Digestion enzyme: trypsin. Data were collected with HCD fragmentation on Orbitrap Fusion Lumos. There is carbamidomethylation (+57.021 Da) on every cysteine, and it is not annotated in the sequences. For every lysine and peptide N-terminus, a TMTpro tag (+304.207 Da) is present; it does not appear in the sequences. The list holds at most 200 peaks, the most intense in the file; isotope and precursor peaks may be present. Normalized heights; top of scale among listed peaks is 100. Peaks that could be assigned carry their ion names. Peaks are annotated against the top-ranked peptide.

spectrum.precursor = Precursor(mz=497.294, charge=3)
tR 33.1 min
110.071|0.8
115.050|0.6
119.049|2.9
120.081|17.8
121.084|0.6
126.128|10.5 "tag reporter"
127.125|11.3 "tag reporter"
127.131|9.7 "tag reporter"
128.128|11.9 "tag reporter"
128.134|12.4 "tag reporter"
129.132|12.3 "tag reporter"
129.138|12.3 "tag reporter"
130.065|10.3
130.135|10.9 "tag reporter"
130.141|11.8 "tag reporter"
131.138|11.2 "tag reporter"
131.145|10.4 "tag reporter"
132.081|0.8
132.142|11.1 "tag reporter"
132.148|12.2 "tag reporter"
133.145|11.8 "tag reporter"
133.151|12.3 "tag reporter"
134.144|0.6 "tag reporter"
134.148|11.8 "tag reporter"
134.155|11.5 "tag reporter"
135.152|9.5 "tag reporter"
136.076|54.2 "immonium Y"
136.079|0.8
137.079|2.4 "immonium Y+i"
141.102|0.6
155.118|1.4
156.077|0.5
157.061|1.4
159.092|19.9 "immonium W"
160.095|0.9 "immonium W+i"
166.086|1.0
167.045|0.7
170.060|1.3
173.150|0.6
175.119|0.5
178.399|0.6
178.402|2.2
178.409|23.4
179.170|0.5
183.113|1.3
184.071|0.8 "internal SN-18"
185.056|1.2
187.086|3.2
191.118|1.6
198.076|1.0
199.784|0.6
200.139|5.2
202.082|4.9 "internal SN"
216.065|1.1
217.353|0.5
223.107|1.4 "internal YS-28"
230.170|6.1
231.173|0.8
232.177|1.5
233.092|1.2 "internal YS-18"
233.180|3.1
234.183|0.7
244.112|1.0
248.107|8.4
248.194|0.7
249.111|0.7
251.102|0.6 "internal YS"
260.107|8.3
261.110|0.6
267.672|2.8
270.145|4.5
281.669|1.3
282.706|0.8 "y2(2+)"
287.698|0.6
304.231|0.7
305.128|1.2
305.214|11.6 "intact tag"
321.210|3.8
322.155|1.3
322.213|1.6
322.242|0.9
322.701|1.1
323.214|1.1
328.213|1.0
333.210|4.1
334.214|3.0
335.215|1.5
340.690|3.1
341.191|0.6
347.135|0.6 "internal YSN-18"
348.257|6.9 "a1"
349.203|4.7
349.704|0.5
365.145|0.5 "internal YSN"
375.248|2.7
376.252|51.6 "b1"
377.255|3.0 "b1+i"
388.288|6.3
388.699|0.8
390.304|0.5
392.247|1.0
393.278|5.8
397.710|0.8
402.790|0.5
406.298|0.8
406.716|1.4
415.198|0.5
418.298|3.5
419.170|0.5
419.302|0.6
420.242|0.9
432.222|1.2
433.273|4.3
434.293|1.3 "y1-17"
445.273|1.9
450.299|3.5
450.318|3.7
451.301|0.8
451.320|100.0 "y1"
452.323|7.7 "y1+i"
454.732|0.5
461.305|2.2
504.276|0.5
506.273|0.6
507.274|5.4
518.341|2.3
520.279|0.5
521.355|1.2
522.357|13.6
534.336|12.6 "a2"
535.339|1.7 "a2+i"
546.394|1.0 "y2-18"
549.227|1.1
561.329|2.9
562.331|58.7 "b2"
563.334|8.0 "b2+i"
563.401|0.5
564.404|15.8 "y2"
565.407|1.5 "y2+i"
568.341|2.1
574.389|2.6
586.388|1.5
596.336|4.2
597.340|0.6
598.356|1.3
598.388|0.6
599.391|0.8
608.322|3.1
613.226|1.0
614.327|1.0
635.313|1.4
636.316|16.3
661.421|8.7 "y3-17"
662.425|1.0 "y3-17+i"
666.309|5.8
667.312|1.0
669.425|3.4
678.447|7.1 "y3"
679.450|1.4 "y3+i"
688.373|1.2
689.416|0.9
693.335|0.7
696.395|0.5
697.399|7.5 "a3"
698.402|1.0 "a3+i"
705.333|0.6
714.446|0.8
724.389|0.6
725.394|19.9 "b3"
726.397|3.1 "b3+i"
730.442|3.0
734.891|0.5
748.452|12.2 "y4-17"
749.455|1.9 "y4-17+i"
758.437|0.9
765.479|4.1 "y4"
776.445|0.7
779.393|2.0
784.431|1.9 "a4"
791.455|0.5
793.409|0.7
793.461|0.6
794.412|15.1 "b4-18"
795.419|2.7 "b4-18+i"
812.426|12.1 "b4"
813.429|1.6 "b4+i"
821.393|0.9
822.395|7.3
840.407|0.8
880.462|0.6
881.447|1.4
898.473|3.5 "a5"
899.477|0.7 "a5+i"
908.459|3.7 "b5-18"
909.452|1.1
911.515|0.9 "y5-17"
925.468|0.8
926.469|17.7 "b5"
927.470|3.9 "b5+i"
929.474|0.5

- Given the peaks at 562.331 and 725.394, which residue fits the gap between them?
  Observed difference: 163.063. Matching residue: tyrosine (Y). Residue mass: 163.063.

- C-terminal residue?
  K (lysine).

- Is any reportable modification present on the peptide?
  No, none.

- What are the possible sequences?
  AWYSNIK 99%

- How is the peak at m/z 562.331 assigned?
  m/z 562.331 represents b2, namely the first 2 residues (AW), charge 1+.

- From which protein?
  TBC1 domain family member 5 (TBC1D5, Q92609), residues 114 to 120.

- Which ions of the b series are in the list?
  b1, b2, b3, b4 and b5.

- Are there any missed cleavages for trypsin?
  None were missed.